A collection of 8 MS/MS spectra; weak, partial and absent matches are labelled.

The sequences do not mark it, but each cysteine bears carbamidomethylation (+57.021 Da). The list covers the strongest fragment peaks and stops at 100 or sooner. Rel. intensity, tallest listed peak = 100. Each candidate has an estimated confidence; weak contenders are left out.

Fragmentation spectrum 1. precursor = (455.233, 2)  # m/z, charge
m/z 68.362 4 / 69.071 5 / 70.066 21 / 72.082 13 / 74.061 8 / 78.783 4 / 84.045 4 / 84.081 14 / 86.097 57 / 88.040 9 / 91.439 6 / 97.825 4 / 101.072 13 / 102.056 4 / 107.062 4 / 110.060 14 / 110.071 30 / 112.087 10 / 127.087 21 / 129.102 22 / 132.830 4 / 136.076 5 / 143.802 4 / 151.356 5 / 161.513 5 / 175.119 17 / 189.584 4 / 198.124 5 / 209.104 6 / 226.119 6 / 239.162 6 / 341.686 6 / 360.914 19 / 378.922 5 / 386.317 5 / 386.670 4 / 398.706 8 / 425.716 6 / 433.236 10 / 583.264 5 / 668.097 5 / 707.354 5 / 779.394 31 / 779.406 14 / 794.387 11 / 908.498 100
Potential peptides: unassigned

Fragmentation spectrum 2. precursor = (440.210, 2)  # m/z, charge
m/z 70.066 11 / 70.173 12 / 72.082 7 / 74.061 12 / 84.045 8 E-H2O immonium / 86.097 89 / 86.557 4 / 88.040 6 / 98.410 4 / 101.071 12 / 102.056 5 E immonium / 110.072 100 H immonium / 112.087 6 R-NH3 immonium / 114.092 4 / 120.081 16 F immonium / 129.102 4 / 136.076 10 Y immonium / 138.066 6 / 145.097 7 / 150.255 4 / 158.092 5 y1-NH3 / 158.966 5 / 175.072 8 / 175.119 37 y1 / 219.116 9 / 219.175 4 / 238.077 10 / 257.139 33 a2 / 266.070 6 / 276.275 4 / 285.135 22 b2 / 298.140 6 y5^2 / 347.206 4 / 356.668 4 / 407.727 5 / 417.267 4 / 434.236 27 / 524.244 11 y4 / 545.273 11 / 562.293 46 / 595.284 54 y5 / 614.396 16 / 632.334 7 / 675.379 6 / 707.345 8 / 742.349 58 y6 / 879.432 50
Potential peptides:
1) HFAGYER - 0.70

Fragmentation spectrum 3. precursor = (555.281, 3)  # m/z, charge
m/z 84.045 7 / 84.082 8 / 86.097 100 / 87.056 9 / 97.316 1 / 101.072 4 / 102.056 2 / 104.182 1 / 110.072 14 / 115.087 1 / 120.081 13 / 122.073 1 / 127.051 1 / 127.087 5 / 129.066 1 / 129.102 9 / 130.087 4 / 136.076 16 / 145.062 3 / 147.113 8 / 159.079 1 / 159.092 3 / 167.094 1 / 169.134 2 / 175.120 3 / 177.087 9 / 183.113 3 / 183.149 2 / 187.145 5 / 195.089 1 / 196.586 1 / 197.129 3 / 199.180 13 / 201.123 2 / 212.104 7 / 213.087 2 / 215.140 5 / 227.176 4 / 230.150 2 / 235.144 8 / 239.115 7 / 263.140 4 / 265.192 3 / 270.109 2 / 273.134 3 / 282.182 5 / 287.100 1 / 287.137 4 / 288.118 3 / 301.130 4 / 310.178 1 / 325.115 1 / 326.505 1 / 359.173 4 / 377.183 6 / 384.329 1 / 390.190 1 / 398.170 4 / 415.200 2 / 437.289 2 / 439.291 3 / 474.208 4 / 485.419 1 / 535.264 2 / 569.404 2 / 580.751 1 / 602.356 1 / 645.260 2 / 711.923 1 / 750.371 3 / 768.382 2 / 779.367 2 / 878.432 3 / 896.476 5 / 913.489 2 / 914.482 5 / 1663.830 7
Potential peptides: unidentified

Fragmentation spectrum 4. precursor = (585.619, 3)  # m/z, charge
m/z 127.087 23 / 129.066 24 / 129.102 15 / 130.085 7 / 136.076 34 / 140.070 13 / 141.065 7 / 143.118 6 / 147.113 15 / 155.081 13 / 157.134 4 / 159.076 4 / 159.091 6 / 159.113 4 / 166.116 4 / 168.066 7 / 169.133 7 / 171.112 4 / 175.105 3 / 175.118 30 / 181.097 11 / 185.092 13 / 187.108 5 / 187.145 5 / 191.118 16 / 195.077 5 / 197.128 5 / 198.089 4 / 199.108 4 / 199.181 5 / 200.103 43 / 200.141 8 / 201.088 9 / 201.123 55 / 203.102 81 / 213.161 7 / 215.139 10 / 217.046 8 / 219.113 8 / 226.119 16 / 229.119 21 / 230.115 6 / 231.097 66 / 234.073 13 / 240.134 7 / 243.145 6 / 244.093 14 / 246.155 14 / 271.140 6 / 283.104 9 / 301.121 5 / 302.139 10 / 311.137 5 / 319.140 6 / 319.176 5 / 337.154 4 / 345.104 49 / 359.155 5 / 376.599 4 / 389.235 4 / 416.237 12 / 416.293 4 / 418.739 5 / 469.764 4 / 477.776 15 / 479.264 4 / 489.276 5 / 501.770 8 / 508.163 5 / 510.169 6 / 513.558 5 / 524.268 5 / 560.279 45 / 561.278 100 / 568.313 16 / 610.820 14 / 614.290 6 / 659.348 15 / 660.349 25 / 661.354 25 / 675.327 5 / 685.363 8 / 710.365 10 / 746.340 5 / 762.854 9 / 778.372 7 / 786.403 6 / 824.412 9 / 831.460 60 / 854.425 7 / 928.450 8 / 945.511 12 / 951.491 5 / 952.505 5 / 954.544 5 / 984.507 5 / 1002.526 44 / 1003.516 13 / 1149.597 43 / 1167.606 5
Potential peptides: no reliable match

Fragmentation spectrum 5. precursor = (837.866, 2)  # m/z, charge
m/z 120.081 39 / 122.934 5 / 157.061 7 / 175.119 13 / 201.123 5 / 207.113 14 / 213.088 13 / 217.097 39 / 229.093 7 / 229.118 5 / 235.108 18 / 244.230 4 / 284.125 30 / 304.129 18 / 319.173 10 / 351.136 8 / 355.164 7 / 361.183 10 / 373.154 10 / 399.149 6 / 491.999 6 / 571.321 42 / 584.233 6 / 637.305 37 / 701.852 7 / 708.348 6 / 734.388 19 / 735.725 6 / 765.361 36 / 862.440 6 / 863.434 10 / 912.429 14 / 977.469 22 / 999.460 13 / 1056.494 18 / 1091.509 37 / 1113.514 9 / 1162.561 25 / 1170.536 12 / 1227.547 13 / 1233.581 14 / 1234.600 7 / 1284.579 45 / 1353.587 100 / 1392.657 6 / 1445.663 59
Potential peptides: unidentified

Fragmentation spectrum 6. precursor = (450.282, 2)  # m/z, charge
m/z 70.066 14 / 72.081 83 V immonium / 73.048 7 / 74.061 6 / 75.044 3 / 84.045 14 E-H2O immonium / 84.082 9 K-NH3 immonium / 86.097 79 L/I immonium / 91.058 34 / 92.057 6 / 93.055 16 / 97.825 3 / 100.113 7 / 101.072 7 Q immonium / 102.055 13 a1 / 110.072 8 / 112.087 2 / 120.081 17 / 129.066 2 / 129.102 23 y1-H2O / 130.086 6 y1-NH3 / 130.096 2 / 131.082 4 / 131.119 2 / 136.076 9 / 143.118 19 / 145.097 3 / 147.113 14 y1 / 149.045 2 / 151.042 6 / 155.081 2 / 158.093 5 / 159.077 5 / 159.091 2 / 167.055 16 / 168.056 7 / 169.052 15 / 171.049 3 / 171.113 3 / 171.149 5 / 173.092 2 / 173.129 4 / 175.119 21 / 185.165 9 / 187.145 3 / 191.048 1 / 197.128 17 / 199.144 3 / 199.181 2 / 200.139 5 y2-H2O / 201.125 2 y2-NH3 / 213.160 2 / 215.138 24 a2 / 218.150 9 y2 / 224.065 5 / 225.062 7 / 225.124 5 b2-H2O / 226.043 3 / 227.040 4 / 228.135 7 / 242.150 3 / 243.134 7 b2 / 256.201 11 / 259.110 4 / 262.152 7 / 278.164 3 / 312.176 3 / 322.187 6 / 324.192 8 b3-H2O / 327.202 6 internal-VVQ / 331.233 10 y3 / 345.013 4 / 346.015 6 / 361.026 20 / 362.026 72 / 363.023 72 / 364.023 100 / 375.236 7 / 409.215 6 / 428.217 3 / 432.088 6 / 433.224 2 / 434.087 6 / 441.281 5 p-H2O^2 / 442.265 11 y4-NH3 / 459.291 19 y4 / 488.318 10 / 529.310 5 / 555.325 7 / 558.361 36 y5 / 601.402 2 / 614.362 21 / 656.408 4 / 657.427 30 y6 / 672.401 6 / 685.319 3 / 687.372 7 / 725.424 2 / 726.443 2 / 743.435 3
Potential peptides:
1) ELVVQIAK - 0.95
Elemental formula: C41H74N10O12

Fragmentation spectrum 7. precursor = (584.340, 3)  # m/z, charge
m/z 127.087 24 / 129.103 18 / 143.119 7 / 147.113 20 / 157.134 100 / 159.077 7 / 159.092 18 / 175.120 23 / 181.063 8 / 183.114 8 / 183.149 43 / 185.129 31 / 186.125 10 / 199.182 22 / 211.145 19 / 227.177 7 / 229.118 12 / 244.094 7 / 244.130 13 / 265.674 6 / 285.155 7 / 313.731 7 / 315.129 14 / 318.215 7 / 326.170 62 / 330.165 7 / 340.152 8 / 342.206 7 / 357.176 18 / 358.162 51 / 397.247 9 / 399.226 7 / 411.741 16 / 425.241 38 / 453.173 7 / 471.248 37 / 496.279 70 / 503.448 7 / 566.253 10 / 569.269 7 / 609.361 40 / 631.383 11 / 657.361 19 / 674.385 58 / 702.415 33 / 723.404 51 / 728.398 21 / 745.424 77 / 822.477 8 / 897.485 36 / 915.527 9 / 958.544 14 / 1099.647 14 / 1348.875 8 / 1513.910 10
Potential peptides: no peptide assigned

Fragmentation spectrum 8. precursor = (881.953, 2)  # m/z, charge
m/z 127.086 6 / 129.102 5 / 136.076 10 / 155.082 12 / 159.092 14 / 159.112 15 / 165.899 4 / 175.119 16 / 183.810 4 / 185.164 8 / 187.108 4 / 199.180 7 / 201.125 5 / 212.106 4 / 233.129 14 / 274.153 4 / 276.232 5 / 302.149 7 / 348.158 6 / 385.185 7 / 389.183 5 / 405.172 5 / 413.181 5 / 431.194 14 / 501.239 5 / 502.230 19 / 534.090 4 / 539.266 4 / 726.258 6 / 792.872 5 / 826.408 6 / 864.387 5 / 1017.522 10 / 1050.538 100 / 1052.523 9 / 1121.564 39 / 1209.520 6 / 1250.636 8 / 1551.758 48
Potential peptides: unassigned

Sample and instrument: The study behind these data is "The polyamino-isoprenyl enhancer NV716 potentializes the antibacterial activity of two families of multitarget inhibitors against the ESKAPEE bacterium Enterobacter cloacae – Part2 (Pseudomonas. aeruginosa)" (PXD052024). The sample originates from Pseudomonas aeruginosa BWHPSA046. Lysate (1 mg/mL) incubated with CyC32yne 200 µM or DMSO overnight; click reaction with desthiobiotin-PEG3-azide; acetone precipitation; streptavidin enrichment; in-gel trypsin digestion; nanoLC-MS/MS on Q Exactive Plus (HCD). Digestion protease: trypsin. Source instrument: Q Exactive Plus. Fragment m/z values are singly charged equivalents where a charge could be assigned, and as recorded otherwise.